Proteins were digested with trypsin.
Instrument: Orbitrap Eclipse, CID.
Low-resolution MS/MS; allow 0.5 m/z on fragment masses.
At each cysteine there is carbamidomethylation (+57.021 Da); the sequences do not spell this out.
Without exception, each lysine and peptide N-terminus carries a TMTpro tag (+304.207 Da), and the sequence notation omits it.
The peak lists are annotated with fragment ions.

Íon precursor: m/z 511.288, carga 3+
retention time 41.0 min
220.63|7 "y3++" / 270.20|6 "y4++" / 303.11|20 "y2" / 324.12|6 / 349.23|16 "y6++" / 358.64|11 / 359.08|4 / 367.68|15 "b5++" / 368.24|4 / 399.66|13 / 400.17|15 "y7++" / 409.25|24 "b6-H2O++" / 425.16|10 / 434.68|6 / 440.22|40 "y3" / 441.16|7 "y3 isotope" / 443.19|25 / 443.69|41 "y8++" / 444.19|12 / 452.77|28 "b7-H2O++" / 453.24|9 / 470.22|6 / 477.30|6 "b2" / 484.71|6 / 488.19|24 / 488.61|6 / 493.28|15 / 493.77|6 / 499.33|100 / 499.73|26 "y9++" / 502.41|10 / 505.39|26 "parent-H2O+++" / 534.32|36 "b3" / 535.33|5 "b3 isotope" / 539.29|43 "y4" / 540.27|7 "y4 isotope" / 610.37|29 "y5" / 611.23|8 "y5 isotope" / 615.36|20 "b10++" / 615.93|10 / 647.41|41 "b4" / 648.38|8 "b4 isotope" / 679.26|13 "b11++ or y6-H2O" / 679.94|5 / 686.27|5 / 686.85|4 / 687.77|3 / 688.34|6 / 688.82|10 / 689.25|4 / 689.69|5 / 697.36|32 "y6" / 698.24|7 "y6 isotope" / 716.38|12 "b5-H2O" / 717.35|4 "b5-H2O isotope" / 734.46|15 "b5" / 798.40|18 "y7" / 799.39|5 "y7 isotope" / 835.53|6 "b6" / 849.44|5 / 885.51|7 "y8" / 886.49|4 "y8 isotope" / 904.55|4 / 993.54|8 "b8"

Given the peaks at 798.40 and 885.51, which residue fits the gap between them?
The gap comes to 87.11. The residue that fits is serine (S), residue mass 87.03.

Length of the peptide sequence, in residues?
Peptide length = 12 residues.

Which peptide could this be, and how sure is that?
ATGLSTSAVHQR 99%